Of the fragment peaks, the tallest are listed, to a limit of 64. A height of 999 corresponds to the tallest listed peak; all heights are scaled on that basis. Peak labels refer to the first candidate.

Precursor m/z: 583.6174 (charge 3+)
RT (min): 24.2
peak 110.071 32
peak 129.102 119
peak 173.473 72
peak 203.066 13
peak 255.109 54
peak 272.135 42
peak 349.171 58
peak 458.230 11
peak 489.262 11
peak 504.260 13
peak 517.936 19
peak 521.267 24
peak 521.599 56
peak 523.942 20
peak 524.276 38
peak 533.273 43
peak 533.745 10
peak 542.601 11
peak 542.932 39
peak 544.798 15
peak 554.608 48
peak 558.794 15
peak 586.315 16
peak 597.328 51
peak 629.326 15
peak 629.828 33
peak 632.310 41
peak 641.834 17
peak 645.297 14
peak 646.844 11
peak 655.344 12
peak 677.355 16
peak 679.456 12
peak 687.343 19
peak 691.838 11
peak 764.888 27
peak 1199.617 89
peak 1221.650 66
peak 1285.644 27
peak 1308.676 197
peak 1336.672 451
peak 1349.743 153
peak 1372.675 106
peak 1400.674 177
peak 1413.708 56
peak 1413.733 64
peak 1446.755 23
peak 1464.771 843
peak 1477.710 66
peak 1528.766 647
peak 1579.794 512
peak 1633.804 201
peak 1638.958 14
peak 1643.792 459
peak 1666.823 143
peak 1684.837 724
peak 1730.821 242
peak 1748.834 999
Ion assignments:
349.171 y(3) +KDS
1477.710 y(12)
1633.804 y(13) +R
272.135 b(2) +DR
645.297 b(5) +PFE
558.794 b(9)^2
632.310 b(10)^2 +M[+15.9949]
1400.674 b(11) +H
1528.766 b(12) +K
764.888 b(12)^2
1643.792 b(13) +D
203.066 y(2)-18
1413.708 y(12)-64
255.109 b(2)-17
1199.617 b(10)-64
1336.672 b(11)-64
691.838 b(11)-18^2
1464.771 b(12)-64
1579.794 b(13)-64
1372.675 a(11)
1748.834 p
110.071 immonium H
Likeliest peptide: DRPFERTITM[+15.9949]HKDS (99%)
Mods: oxidation on M10; Elemental formula: C73H117N23O25S; Backbone bonds with an ion: 8 of 13; Precursor neutral mass: 1747.830 Da; Stretches of unproven order: P3-E5, R6-T9

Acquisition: The sample under study is from Homo sapiens. Recorded for this sample: material: B lymphoblastoid cells (EBV-transformed), HLA-DQ8 immunopurified peptides; extract: anti-HLA-DQ immunoaffinity, acid elution. No protease was added before measurement. Instrument for these spectra: Orbitrap Fusion.